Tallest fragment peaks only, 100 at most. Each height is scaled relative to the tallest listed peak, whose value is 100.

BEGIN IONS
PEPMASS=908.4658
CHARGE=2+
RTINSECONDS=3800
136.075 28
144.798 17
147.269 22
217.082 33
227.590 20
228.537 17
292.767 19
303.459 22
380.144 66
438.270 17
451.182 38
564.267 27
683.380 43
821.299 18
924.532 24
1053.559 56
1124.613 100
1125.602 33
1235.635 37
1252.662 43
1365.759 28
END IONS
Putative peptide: SEYALQAEQLGTAHAVK
Confidence: near certain, 99%
Elemental formula: C79H126N22O27; Calculated monoisotopic mass: 1814.9163 Da; Bond coverage: 8 of 16; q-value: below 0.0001; Source protein: Bifunctional protein GlmU (glmU, A0ABM5M3B8); Species: Bacillus atrophaeus; Precursor neutral mass: 1814.917 Da; Residues the ladder does not order: S1-E2, Q9-L10, G11-K17
Annotation: y7 at 683.380 | y9 at 924.532 | y10 at 1053.559 | y11 at 1124.613 | y12 at 1252.662 | y13 at 1365.759 | b2 at 217.082 | b3 at 380.144 | b4 at 451.182 | b5 at 564.267 | y12-NH3 at 1235.635 | Y immonium at 136.075

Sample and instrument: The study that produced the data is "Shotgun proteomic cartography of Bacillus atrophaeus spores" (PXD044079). The biological source of the sample is Bacillus atrophaeus ATCC 9372. Recorded for this sample: strain: ATCC 9372; material: spores; extract: SDS-PAGE single band, trypsin digest. Proteins were proteolysed with trypsin. Mass spectrometer: Q Exactive HF.